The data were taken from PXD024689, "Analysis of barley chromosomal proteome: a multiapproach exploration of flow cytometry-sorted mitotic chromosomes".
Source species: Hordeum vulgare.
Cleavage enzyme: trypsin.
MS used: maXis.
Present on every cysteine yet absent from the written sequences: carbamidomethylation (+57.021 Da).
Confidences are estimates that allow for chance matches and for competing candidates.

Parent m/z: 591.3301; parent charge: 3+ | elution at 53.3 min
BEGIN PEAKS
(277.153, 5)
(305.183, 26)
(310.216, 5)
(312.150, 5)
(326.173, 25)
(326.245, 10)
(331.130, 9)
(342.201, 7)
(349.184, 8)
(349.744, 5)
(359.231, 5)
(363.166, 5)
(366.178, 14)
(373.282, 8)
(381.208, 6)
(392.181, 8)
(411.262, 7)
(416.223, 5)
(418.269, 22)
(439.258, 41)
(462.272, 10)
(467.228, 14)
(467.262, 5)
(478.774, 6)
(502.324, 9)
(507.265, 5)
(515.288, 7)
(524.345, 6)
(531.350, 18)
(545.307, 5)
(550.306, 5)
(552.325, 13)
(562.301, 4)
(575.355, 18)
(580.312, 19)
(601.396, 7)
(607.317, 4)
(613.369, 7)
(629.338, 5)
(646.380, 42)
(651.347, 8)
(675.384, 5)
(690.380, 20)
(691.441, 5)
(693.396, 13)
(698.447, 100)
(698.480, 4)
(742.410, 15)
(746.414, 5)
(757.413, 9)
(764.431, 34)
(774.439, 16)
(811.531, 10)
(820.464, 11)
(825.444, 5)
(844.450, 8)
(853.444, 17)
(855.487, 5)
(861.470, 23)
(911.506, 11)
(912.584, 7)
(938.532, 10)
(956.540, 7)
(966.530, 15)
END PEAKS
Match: TIDHILAFSQDIISAK
Reliability: 0.99
Other contenders: none in contention
Precursor mass error: +9.5 ppm
Explained intensity: 37%
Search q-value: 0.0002
Protein: Glucose-6-phosphate isomerase (LOC123398933, A0A8I6Y2R3)
Residues: 162-177
Species: Hordeum vulgare
Observed mass: 1770.968 Da
Order not fixed by the main ion series: T1-H4, S14-K16
Marked peaks: 305.183 = y3, 342.201 = internal-DII, 363.166 = internal-FSQ, 366.178 = internal-IDH, 418.269 = y4, 467.228 = b4, 531.350 = y5, 562.301 = b5-H2O, 580.312 = b5, 646.380 = y6, 675.384 = b6-H2O, 693.396 = b6, 746.414 = b7-H2O, 757.413 = y7-NH3, 764.431 = b7, 774.439 = y7, 844.450 = y8-NH3, 861.470 = y8, 911.506 = b8